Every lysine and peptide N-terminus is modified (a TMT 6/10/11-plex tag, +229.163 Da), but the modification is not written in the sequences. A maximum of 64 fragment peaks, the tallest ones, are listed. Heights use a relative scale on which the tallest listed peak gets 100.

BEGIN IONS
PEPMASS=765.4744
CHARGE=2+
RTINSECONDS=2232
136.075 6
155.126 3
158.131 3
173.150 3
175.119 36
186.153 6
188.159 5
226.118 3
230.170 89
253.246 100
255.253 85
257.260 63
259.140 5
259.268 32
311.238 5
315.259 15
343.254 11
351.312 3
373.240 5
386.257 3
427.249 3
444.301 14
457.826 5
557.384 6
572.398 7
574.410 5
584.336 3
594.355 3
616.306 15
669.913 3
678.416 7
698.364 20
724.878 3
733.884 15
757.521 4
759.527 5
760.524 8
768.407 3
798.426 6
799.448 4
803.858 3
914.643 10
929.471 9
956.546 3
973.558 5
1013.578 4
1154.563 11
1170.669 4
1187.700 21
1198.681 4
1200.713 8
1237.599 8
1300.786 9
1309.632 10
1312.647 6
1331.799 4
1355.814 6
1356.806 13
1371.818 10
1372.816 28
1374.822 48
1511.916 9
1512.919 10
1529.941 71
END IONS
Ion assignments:
230.170: cleaved tag
1529.941: precursor
175.119: y1
1187.700: y8
315.259: a1
616.306: y5
444.301: b2
343.254: b1
914.643: b4
678.416: b8^2
1355.814: b8
557.384: b3
457.826: b4^2
973.558: y6
1170.669: y8-NH3
956.546: y6-NH3
669.913: b8-NH3^2
594.355: y8^2
Possible sequences:
* ITIKPQTDR (good, 95%)
Modified residues: only the fixed ones
Calculated monoisotopic mass: 1528.9343 Da
Mass error: -0.0 ppm
Cleavages seen: 5 of 8
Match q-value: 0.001
Protein: Adenosylhomocysteinase (KIW84_052966, A0A9D4WQ43)
Residues: 369-377
Protein's organism: Pisum sativum
Neutral mass: 1528.934 Da
Residues whose order the peaks leave open: P5-D8

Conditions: The origin of the sample is Lathyrus oleraceus subsp. oleraceus. Sample conditions: material: seed protein isolate. Digestion of the proteins employed trypsin. Instrument used: Q Exactive.